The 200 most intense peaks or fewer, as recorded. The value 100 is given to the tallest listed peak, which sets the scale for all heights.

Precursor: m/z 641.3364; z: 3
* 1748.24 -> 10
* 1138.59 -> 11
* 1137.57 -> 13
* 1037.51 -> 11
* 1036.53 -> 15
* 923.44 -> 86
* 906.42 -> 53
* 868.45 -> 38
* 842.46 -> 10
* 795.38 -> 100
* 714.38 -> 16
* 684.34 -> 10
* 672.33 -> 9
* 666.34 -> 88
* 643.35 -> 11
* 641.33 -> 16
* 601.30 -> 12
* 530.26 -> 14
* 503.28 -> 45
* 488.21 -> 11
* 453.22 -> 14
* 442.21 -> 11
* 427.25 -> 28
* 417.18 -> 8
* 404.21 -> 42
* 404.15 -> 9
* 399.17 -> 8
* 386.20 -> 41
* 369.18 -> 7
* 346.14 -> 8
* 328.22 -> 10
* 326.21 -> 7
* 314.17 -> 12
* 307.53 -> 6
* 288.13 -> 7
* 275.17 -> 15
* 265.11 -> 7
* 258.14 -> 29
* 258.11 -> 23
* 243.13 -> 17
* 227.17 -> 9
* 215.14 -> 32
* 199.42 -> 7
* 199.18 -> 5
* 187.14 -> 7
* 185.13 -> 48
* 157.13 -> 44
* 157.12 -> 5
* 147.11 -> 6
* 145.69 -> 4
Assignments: 147.11 [y1+ +K]; 275.17 [y2+ +Q]; 404.21 [y3+ +E]; 503.28 [y4+ +V]; 666.34 [y5+ +Y]; 795.38 [y6+ +E]; 923.44 [y7+ +Q]; 1036.53 [y8+ +L]; 1137.57 [y9+ +T]; 185.13 [b2+ +IA]; 427.25 [b4+ +IE]; 643.35 [b6+ +LC]; 714.38 [b7+ +A]; 258.14 [y2-NH3+]; 386.20 [y3-H2O+]; 906.42 [y7-NH3+]; 453.22 [y7-H2O++]; 868.45 [b9-H2O+]; 157.13 [a2+]; 187.14 [int(TL-CO)]; 215.14 [int(TL)]; 243.13 [int(IE)]; 258.11 [int(QE)]; 288.13 [int(LCA)]; 314.17 [int(AIE)]; 346.14 [int(ELC)]; 417.18 [int(ELCA)]
Peptide: IAIELCAATLQEYVEQK
ID confidence: high
Calculated mass: 1920.9867 Da
Mass error: +0.4 ppm
Share of listed intensity explained: 80%
Backbone bonds with an ion: 13 of 16
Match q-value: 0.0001
Protein match: Serine/threonine-protein kinase/endoribonuclease IRE1 (ERN1, O75460)
Organism: Homo sapiens
Peptide ends: one end was not made by the enzyme
Order not shown by the fragments: I1-A2, I3-E4, L5-C6

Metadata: Source organism: Homo sapiens. Recorded for this sample: strain: LS174T; material: colon epithelial cell line. The proteins had been digested by trypsin. The instrument in this experiment was Q Exactive. Charge deconvolution was applied to those fragments whose charge was readable.